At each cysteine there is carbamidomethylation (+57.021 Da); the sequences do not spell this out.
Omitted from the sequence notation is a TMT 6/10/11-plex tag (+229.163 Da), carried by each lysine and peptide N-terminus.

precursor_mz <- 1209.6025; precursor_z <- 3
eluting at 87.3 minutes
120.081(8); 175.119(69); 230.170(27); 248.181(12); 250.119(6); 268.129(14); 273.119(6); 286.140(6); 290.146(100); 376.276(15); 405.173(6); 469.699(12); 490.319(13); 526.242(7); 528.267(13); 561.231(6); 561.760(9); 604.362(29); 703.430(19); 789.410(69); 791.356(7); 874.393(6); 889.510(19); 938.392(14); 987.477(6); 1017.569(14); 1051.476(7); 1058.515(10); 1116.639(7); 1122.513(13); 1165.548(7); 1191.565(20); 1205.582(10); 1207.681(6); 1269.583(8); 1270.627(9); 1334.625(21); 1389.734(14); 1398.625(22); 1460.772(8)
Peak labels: 376.276 = y1 | 490.319 = y2 | 604.362 = y3 | 703.430 = y4 | 889.510 = y5 | 1017.569 = y6 | 1116.639 = y7 | 1389.734 = y10 | 1460.772 = y11 | 791.356 = b6 | 938.392 = b7 | 1051.476 = b8 | 1122.513 = b9 | 1269.583 = b10 | 1398.625 = b11 | 874.393 = b7-CH4SO | 987.477 = b8-CH4SO | 1058.515 = b9-CH4SO | 1205.582 = b10-CH4SO | 1334.625 = b11-CH4SO | 268.129 = int(PST-H2O) | 286.140 = int(PST) | 528.267 = int(PSTIE) | 120.081 = immonium F | 230.170 = intact tag
Assignment: M[Oxidation]GADNGM[Oxidation]LAFEPSTIEIQAGDTVQWVNNK [very strong, 99%]
Modified residues: oxidation on M1 and oxidation on M7
Calculated mass: 3625.7798 Da
Error: +1.6 ppm
Intensity explained: 49%
Backbone bonds with an ion: 15 of 28
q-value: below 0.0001
Neutral mass: 3625.786 Da

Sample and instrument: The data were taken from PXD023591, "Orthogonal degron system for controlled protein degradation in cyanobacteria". The sample was sourced from Synechococcus elongatus PCC 7942 = FACHB-805. Sample details: strain: PCC 7942; method: TMT labelling, nanoLC-MS/MS Q Exactive HF-X, HCD DDA; mixed conditions: uninduced, 2 h induced, 4 h induced degron system (3 replicates each). Protease for the digest: trypsin.